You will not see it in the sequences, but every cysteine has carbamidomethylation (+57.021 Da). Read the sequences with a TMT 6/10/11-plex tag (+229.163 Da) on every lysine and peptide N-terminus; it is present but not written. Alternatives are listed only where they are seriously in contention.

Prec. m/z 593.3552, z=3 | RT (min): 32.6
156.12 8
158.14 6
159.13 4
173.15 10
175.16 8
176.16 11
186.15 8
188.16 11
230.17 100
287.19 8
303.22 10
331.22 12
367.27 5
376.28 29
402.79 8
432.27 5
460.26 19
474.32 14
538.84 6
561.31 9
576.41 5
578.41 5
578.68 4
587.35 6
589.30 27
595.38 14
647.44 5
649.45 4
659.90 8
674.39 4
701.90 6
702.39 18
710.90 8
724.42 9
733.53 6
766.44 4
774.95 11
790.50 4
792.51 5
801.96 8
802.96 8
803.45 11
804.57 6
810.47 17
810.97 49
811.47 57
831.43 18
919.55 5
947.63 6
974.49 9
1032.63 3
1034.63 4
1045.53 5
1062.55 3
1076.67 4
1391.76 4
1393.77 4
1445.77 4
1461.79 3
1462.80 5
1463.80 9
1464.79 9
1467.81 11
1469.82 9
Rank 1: no confident match
Neutral mass: 1777.044 Da

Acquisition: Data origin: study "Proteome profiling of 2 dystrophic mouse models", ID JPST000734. The sample derives from Mus musculus. Sample conditions: strain: C57BL/6 background; material: tibialis anterior muscle; health: mixed: healthy and Duchenne muscular dystrophy models; multiplexed genotypes: wild type, mdx, mdx52 (3 mice each); fraction: IEF fraction 71. enzyme=trypsin. Data were collected with HCD fragmentation on Q Exactive.